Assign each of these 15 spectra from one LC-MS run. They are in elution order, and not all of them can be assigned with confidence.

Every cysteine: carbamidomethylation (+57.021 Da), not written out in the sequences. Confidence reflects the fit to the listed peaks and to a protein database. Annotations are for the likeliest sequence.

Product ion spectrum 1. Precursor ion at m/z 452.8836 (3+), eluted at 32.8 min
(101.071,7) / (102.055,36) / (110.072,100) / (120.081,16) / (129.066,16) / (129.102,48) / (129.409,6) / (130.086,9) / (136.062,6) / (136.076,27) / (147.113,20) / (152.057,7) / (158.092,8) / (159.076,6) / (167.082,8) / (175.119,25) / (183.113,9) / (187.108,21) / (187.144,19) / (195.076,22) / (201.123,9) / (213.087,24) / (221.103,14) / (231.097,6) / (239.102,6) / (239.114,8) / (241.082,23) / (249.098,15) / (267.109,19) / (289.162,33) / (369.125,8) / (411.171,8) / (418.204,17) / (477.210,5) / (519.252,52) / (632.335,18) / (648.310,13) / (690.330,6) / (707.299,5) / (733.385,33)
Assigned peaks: no assignments
Match: unassigned
Precursor neutral mass: 1355.629 Da

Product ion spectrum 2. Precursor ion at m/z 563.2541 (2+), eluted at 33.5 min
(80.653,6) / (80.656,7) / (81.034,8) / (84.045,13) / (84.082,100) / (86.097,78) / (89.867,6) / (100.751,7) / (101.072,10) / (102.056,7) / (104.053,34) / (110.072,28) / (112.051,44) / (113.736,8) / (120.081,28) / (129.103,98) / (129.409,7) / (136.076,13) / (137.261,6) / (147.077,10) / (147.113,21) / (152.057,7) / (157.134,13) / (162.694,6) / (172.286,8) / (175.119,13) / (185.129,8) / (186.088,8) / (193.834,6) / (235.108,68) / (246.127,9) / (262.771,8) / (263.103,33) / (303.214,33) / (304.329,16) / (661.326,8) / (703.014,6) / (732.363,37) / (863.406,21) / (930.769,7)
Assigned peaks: 175.12 is y1; 303.21 is y2; 661.33 is y5; 732.36 is y6; 863.41 is y7; 263.10 is b2; 235.11 is a2; 84.05 is imm. Q-NH3; 84.08 is imm. K-NH3; 101.07 is imm. Q; 104.05 is imm. M; 120.08 is imm. F
Match: DFMADQDKR
Certainty: probable, 85%
Lower-ranked matches: another sequence or form (outside chance, 15%)
Mods: none | Monoisotopic mass: 1124.4921 Da | Precursor neutral mass: 1124.494 Da

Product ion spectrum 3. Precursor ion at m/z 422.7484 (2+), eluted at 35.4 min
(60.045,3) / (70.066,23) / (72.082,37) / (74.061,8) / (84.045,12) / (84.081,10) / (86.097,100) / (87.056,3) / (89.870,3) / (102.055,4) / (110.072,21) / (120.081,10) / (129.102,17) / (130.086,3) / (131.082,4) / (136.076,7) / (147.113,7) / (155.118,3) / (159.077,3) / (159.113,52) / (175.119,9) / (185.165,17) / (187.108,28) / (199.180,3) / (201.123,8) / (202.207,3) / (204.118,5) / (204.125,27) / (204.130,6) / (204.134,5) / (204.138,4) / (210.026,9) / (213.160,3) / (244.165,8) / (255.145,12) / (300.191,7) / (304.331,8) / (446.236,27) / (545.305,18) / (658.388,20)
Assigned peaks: 175.12 is y1; 446.24 is y4; 545.31 is y5; 658.39 is y6; 187.11 is b2; 300.19 is b3; 255.15 is y2-NH3; 60.05 is a1; 159.11 is a2; 185.17 is internal VL-CO; 213.16 is internal VL; 70.07 is imm. P; 72.08 is imm. V; 86.10 is imm. L/I
Match: SVLVSSPR
Certainty: uncertain, 60%
Lower-ranked matches: another sequence or form (uncertain, 40%)
Precursor neutral mass: 843.482 Da

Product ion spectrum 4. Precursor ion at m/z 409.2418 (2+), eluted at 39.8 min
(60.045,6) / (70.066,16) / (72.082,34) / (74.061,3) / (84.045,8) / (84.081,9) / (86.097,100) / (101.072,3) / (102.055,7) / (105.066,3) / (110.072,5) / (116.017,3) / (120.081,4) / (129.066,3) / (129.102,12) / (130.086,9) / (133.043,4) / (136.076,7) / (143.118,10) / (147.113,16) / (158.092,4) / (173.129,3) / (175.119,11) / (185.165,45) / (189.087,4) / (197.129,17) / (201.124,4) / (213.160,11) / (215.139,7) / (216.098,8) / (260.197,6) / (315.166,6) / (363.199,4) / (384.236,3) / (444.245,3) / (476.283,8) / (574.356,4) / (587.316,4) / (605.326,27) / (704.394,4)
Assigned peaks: 175.12 is y1; 363.20 is y3; 476.28 is y4; 605.33 is y5; 704.39 is y6; 213.16 is b2; 158.09 is y1-NH3; 587.32 is y5-H2O; 185.17 is a2; 189.09 is internal TS; 197.13 is internal LT-H2O; 215.14 is internal LT; 60.05 is imm. S; 72.08 is imm. V; 74.06 is imm. T; 84.05 is imm. E-H2O; 86.10 is imm. L/I; 102.06 is imm. E
Match: LVELTSR
Certainty: probable, 90%
Mods: none | Monoisotopic mass: 816.4705 Da | Precursor neutral mass: 816.469 Da

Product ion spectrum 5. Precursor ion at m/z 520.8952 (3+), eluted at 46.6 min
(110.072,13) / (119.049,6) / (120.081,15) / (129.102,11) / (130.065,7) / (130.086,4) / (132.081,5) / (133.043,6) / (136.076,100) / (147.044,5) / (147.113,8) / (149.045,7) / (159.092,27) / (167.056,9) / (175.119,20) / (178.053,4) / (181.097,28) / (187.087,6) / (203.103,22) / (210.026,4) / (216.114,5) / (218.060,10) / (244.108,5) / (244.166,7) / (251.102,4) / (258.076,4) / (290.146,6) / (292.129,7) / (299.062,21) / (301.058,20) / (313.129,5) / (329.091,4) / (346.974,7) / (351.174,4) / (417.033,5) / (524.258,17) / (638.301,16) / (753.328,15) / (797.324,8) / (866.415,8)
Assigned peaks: no assignments
Match: no reliable match
Precursor neutral mass: 1559.664 Da

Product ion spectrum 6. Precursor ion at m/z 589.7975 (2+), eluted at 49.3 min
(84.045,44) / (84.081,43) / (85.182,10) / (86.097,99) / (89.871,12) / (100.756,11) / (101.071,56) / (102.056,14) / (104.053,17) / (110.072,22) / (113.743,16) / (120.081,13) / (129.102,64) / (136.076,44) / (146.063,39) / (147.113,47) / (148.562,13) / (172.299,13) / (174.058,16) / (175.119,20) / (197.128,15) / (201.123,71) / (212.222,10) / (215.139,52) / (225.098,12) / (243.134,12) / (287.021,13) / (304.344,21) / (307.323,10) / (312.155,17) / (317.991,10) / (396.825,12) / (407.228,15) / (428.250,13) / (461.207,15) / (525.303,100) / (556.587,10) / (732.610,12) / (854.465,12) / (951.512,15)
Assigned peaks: no assignments
Match: unidentified
Precursor neutral mass: 1177.580 Da

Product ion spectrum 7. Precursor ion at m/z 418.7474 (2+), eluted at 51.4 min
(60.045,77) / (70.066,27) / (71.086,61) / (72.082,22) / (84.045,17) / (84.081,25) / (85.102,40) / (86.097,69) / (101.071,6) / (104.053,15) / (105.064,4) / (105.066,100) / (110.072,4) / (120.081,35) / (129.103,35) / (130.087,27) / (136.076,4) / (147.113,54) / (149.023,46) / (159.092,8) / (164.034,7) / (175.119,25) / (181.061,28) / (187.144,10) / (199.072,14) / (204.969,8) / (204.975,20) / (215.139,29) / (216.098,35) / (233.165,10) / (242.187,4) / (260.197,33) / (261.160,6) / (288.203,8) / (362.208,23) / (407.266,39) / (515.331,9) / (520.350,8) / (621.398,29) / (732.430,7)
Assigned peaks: 147.11 is y1; 260.20 is y2; 407.27 is y3; 520.35 is y4; 621.40 is y5; 216.10 is b2; 129.10 is y1-H2O; 130.09 is y1-NH3; 242.19 is y2-H2O; 732.43 is y6-NH3; 199.07 is b2-NH3; 60.05 is a1; 187.14 is internal TI-CO; 215.14 is internal TI; 233.17 is internal IF-CO; 261.16 is internal IF; 362.21 is internal TIF; 84.05 is imm. Q-NH3; 84.08 is imm. K-NH3; 86.10 is imm. L/I; 101.07 is imm. Q; 120.08 is imm. F
Match: SQTIFLK
Certainty: probable, 95%
Mods: none | Monoisotopic mass: 835.4804 Da | Precursor neutral mass: 835.480 Da

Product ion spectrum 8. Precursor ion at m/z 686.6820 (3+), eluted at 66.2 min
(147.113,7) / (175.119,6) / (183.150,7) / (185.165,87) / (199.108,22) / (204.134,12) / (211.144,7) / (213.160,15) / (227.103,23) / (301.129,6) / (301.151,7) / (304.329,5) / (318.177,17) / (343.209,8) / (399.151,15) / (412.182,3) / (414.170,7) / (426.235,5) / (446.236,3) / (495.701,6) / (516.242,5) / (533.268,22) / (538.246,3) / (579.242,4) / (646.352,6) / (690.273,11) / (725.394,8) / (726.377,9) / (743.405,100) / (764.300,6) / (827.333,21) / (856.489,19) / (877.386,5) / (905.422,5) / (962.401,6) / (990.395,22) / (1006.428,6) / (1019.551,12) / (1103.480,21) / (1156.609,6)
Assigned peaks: no assignments
Match: no peptide assigned
Precursor neutral mass: 2057.024 Da

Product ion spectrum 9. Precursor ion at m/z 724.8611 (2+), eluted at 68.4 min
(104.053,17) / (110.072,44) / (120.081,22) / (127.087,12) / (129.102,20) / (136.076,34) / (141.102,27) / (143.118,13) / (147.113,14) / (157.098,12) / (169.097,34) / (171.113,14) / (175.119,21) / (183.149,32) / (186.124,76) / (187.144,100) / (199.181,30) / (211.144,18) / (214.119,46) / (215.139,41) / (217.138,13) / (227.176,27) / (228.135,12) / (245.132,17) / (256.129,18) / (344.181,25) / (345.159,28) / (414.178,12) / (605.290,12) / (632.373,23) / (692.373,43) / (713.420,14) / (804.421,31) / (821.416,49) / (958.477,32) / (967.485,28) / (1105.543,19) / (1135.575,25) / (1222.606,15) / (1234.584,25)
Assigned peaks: no assignments
Match: no reliable match
Precursor neutral mass: 1447.708 Da

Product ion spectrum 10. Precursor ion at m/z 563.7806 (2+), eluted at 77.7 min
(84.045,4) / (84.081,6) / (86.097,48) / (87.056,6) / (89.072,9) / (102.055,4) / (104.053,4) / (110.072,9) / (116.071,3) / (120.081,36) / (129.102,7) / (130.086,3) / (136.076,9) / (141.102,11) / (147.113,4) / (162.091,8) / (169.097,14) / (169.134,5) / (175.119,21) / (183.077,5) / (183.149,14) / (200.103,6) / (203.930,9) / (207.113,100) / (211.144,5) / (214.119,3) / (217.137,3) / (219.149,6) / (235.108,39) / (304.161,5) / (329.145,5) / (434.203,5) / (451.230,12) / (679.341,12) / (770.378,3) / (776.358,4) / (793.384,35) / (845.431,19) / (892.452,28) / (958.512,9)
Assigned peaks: no assignments
Match: unassigned
Precursor neutral mass: 1125.547 Da

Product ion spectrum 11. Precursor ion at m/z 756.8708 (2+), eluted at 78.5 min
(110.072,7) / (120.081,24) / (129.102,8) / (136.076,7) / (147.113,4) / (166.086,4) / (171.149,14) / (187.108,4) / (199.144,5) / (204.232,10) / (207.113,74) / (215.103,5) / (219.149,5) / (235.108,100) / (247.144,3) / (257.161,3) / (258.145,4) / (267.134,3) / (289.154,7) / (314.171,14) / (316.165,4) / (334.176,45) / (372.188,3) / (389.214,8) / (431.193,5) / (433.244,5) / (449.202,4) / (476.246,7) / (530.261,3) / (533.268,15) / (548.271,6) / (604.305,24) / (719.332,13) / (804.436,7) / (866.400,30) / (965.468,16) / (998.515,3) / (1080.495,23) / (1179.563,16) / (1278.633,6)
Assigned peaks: 147.11 is y1; 1080.50 is y9; 1179.56 is y10; 1278.63 is y11; 235.11 is b2; 334.18 is b3; 433.24 is b4; 129.10 is y1-H2O; 316.17 is b3-H2O; 207.11 is a2; 171.15 is internal VV-CO; 187.11 is internal SV; 199.14 is internal VV; 110.07 is imm. H; 120.08 is imm. F; 136.08 is imm. Y
Match: FSVVYFTAGCHPK
Certainty: uncertain, 55%
Lower-ranked matches: another sequence or form (uncertain, 45%)
Precursor neutral mass: 1511.727 Da

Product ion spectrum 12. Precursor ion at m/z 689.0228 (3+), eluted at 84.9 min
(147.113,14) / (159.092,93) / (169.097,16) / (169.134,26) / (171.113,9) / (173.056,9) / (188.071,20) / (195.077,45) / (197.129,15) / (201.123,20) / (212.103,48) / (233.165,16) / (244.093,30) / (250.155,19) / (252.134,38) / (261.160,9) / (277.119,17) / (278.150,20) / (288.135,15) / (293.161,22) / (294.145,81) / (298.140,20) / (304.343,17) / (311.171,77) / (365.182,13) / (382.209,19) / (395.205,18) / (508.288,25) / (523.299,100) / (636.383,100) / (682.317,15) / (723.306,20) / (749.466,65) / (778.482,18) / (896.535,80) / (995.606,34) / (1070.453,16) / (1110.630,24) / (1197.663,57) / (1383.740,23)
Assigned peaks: no assignments
Match: no confident match
Precursor neutral mass: 2064.047 Da

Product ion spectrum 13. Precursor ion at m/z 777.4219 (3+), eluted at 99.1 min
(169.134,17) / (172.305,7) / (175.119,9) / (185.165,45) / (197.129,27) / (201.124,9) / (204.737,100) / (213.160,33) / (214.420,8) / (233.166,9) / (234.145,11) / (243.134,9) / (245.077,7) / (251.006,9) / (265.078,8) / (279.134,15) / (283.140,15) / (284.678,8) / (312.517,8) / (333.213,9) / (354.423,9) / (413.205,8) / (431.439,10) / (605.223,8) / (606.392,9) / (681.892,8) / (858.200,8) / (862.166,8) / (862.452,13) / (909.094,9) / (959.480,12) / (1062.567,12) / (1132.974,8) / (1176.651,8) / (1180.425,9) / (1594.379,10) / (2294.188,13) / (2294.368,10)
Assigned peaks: 234.15 is y2; 333.21 is y3; 862.45 is y8; 1062.57 is y10; 213.16 is b2; 959.48 is b9; 185.17 is a2; 283.14 is internal PAN
Match: LVFSETPANPVLSLTDIEAVSK
Certainty: probable, 90%
Mods: none | Monoisotopic mass: 2329.2417 Da | Protein: plant cystathionine gamma-synthase (metC, A0A1Q9DY99) | Precursor neutral mass: 2329.244 Da

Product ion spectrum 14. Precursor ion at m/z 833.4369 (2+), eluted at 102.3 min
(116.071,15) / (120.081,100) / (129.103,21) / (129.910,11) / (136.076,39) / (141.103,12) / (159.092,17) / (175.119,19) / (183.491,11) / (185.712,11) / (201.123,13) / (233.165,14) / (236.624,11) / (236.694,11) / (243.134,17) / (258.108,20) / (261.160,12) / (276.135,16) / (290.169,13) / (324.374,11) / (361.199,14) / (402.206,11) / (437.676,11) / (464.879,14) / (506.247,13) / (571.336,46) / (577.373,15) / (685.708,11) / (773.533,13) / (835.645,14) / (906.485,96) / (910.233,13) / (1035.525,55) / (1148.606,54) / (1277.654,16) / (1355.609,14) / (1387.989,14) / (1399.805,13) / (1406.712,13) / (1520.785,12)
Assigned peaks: 175.12 is y1; 361.20 is y2; 571.34 is y4; 906.49 is y7; 1035.53 is y8; 1148.61 is y9; 1277.65 is y10; 261.16 is b2; 233.17 is a2; 243.13 is internal EL; 258.11 is internal QE; 276.14 is internal FQ; 120.08 is imm. F; 159.09 is imm. W
Match: LFQELESFTPLWR
Certainty: secure, 99%
Mods: none | Monoisotopic mass: 1664.8562 Da | Precursor neutral mass: 1664.859 Da

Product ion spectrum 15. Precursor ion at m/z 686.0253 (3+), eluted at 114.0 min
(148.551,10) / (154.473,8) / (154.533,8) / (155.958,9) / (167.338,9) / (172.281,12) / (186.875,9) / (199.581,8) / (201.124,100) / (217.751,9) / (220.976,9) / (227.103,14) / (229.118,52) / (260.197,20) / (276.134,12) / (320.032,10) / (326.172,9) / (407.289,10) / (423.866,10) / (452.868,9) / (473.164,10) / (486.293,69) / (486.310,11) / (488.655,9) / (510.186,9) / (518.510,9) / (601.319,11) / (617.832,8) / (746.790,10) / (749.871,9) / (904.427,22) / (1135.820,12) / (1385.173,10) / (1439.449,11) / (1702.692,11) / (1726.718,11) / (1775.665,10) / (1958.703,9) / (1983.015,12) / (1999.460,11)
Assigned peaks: 260.20 is y2; 486.29 is y4; 601.32 is y5; 904.43 is y8; 229.12 is b2; 201.12 is a2; 227.10 is internal PE; 276.13 is internal FQ
Match: DLFQLISHVVTSDDPELK
Certainty: probable, 90%
Mods: none | Monoisotopic mass: 2055.0524 Da | Precursor neutral mass: 2055.054 Da

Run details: Protein digestion was performed with trypsin. Instrument | Q Exactive.